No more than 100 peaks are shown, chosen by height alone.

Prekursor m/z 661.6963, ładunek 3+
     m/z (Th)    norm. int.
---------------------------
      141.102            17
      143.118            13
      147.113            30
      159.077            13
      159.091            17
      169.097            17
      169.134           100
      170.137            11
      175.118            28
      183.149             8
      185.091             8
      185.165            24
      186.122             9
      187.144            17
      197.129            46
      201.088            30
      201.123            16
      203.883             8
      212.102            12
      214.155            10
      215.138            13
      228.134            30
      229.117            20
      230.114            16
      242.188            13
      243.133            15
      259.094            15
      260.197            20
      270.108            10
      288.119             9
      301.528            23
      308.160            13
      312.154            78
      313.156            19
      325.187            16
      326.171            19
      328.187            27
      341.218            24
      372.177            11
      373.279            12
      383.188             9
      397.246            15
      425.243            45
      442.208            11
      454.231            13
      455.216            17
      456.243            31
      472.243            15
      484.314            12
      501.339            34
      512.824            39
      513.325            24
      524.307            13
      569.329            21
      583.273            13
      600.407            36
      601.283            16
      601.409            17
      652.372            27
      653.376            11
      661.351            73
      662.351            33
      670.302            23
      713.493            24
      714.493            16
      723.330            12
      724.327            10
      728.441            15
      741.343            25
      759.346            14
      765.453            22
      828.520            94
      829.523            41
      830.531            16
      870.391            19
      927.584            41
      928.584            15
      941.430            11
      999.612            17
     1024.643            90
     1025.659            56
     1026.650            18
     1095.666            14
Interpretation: QTIEESAEAPVDIVQILK
Estimated probability: 0.99
Elemental formula: C87H147N21O31
Theoretical neutral mass: 1982.0572 Da
Precursor error: +5.0 ppm
Intensity explained: 74%
Bond coverage: 14 of 17
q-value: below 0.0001
Precursor neutral mass: 1982.067 Da
Ions assigned:
- 141.102: internal-AP-28
- 147.113: y(1)
- 159.077: internal-SA
- 169.097: internal-AP
- 169.134: internal-PV-28
- 170.137: internal-PV-28 isotope
- 187.144: y(3)^2
- 197.129: internal-PV
- 201.088: internal-AE
- 201.123: internal-DI-28
- 212.102: b(2)-18
- 215.138: internal-TI
- 228.134: internal-VQ
- 229.117: internal-DI
- 230.114: b(2)
- 242.188: y(2)-18
- 243.133: internal-IE
- 259.094: internal-EE
- 260.197: y(2)
- 270.108: internal-ESA-18
- 288.119: internal-ESA
- 312.154: internal-PVD
- 313.156: internal-PVD isotope
- 325.187: b(3)-18
- 326.171: b(3)-17
- 328.187: internal-VDI
- 341.218: internal-IVQ
- 372.177: internal-IEE
- 373.279: y(3)
- 425.243: internal-PVDI
- 454.231: b(4)-18
- 455.216: b(4)-17
- 456.243: internal-DIVQ
- 472.243: b(4)
- 484.314: y(4)-17
- 501.339: y(4)
- 512.824: y(9)^2
- 513.325: y(9)^2 isotope
- 524.307: internal-PVDIV
- 583.273: b(5)-18
- 600.407: y(5)
- 601.283: b(5)
- 601.409: y(5) isotope
- 670.302: b(6)-18
- 713.493: y(6)
- 714.493: y(6) isotope
- 741.343: b(7)-18
- 759.346: b(7)
- 828.520: y(7)
- 829.523: y(7) isotope
- 830.531: y(7) 2nd isotope
- 870.391: b(8)-18
- 927.584: y(8)
- 928.584: y(8) isotope
- 941.430: b(9)-18
- 1024.643: y(9)
- 1095.666: y(10)

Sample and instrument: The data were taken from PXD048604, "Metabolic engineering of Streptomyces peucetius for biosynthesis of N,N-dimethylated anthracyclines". Sample organism: Streptomyces peucetius subsp. caesius. Cleaved with trypsin. Note that the data were acquired on Q Exactive HF with HCD fragmentation.